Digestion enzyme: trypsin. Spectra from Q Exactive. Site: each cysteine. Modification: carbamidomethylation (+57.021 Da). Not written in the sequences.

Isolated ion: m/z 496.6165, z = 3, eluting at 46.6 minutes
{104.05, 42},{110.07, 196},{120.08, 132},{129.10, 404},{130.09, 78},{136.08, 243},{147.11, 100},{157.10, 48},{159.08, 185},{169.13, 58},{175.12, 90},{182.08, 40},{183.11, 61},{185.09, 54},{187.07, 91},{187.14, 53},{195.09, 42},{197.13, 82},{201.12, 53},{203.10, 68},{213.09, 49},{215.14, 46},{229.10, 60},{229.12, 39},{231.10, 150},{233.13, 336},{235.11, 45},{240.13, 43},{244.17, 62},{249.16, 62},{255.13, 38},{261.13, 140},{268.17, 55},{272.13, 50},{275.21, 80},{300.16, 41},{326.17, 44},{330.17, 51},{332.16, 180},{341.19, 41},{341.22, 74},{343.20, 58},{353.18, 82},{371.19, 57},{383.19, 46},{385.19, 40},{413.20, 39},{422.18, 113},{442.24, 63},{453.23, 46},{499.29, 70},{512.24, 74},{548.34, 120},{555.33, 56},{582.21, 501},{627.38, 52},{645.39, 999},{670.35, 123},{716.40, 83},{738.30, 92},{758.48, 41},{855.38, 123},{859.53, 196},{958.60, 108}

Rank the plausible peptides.
N[Deamidated]ALTEVTIPSSVKK, probability 98%

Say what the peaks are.
y1-H2O+ 129.10
y1-NH3+ 130.09
y1+ 147.11
a2+ 159.08
b2+ 187.07
int. PSS 272.13
y2+ 275.21
b3+ 300.16
int. TEV 330.17
int. PSSV 371.19
b4-H2O+ 383.19
int. PSSVK 499.29
b5-H2O+ 512.24
y5+ 548.34
y6-H2O+ 627.38
y6+ 645.39
y7+ 758.48
y8+ 859.53
y9+ 958.60

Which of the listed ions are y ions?
y1, y2, y5, y6, y7, y8 and y9.